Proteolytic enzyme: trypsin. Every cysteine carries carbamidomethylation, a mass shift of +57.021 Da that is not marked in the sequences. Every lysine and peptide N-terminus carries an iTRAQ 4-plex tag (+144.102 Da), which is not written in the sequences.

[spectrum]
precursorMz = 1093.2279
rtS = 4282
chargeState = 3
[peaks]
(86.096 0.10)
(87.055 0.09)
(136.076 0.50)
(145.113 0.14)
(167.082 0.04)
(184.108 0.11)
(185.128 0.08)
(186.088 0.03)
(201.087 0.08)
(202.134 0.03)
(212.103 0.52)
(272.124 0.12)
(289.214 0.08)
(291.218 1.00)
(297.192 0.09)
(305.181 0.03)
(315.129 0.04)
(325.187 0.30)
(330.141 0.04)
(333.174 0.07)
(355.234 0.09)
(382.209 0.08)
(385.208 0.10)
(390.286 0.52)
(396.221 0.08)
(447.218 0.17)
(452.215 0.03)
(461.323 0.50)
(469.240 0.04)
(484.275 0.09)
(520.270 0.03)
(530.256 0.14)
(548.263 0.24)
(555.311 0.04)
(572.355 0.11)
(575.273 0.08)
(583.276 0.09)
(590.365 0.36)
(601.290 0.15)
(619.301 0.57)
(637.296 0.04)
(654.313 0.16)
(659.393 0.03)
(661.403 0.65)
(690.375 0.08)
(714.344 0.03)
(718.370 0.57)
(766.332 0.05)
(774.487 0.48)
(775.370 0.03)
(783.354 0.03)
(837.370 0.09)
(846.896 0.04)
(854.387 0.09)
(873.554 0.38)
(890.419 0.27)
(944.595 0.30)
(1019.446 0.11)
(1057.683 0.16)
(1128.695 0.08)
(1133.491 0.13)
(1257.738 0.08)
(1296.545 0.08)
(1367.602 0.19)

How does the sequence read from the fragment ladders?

Precursor (3+) at m/z 1093.2279: neutral mass 3276.662 Da.

Beginning at water plus a proton (19.018), read the y ions from the C-terminus:
y1 291.218: +272.200 = K(+144.10)
y2 390.286: +99.068 = V
y3 461.323: +71.037 = A
y4 590.365: +129.042 = E
y5 661.403: +71.038 = A
y6 774.487: +113.084 = L/I
y7 873.554: +99.067 = V
y8 944.595: +71.041 = A
y9 1057.683: +113.088 = L/I
Interval from the last y ion to the full peptide (MH+): 2219.99 = an unassigned stretch

From a start of one proton (1.007), the b ions read from the N-terminal end:
b1 202.134: +201.127 = G with the terminal +144.10
b2 333.174: +131.040 = M
b3 447.218: +114.044 = N
b4 548.263: +101.045 = T
b5 619.301: +71.038 = A
b6 718.370: +99.069 = V
b8 890.419: +172.049 = possibly D + G (order not shown)
b9 1019.446: +129.027 = E
b? 1133.491: +114.045 = a gap consistent with N, or G + G
b? 1296.545: +163.054 = Y

b 1296.545 plus y 1057.683 differs from the neutral mass plus two protons by 924.45 = an unassigned stretch

Reading, N- to C-terminus: GMNTAV<gap 172.049>E<gap 114.045>Y<gap 924.45>LAVLAEAVK (unresolved stretches are given as masses). L stands for leucine or isoleucine, which have the same mass.

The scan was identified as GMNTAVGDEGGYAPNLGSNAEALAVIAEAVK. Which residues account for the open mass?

172.049 = GD (calculated 172.048)
114.045 = GG (calculated 114.043)
924.45 = APNLGSNAEA (calculated 924.430)
Total: 3276.654 Da calculated, 3276.662 Da from the precursor.

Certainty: 99%
Fragment annotation:
86.10: immonium L/I
87.06: immonium N
136.08: immonium Y
184.11: internal-PN-CO
185.13: internal-AL
186.09: internal-NA
201.09: internal-AE
202.13: b1
212.10: internal-PN
272.12: internal-VGD
291.22: y1
305.18: a2
315.13: internal-NAE
325.19: internal-PNL
330.14: internal-GSNA
333.17: b2
355.23: internal-ALAV
382.21: internal-PNLG
385.21: internal-AEAL
390.29: y2
447.22: b3
461.32: y3
469.24: internal-PNLGS
520.27: a4
530.26: b4-H2O
548.26: b4
572.36: y4-H2O
590.37: y4
601.29: b5-H2O
619.30: b5
661.40: y5
690.38: a6
718.37: b6
774.49: y6
873.55: y7
890.42: b8
944.60: y8
1019.45: b9
1057.68: y9
1128.70: y10
1133.49: b11
1257.74: y11
1296.55: b12
1367.60: b13